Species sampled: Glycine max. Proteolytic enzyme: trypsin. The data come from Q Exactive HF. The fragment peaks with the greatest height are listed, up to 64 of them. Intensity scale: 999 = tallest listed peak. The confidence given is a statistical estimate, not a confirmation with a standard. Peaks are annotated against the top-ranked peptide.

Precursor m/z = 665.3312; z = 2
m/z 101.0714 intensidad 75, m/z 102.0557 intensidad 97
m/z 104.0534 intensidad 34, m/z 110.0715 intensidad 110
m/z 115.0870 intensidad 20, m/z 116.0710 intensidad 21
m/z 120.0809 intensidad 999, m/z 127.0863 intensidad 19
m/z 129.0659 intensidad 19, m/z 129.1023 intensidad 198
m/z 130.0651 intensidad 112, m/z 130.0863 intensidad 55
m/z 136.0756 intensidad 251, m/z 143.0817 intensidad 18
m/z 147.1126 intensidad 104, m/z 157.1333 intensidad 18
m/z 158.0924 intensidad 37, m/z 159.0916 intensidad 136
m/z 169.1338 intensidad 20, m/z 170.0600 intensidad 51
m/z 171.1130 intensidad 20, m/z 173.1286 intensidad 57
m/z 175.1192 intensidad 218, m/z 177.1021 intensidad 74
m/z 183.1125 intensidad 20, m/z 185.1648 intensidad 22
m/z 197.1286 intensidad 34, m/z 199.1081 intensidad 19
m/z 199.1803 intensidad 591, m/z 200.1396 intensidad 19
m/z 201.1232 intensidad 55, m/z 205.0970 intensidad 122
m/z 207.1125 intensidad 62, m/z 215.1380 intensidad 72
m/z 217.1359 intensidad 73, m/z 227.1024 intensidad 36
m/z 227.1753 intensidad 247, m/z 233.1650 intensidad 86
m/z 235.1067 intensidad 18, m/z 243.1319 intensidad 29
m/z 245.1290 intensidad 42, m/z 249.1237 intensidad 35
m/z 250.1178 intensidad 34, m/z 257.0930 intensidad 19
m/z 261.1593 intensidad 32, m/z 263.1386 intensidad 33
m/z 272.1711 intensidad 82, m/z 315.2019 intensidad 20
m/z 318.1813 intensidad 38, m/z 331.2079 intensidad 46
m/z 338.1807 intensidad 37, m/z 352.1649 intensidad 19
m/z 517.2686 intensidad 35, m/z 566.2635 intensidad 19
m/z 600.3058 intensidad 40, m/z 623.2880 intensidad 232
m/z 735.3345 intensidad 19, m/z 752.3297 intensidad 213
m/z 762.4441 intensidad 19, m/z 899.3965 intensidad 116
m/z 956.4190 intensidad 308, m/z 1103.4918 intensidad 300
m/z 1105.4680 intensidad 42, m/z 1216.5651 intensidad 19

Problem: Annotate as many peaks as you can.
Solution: 175.1192 y1; 338.1807 y2; 566.2635 y4; 623.2880 y5; 752.3297 y6; 899.3965 y7; 956.4190 y8; 1103.4918 y9; 1216.5651 y10; 227.1753 b2; 158.0924 y1-NH3; 199.1803 a2; 177.1021 FG-CO internal; 205.0970 FG internal; 233.1650 LF-CO internal; 261.1593 LF internal; 318.1813 LFG internal; 352.1649 FGF internal; 102.0557 E immonium; 120.0809 F immonium; 136.0756 Y immonium

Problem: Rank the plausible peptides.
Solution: LLFGFEGNNYR
Estimated confidence: 99%

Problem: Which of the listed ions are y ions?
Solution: y1, y2, y4, y5, y6, y7, y8, y9 and y10.

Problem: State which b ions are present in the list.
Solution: b2.